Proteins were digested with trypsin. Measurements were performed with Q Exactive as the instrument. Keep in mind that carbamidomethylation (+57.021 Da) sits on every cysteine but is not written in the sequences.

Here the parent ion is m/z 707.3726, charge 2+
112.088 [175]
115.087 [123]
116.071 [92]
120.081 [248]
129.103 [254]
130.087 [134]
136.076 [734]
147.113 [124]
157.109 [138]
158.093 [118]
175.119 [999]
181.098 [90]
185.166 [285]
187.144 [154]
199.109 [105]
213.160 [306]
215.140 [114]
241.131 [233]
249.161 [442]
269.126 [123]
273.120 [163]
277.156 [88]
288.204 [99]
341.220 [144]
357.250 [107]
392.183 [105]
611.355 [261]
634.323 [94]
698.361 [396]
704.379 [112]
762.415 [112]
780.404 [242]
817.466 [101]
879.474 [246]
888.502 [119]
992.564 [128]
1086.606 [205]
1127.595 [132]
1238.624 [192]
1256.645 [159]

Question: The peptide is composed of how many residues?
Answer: It contains 11 residues.

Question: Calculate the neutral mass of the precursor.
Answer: (m/z − 1.00728) × 2 = 1412.731 Da.

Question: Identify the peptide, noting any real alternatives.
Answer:
#1 YLDFLKENPFK, highly likely, 90%

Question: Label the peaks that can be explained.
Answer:
120.081	imm(F)
129.103	y1-H2O
130.087	y1-NH3
136.076	imm(Y)
147.113	y1
249.161	a2
277.156	b2
392.183	b3
634.323	y5
762.415	y6
Likely co-fragmented peptide: REFYLAVLMDR, charge 2, m/z 706.87; its peaks: y1 175.119, y6 704.379, b6 780.404, y7 817.466, b7 879.474, b8 992.564, y9 1127.595, b10 1238.624, y10 1256.645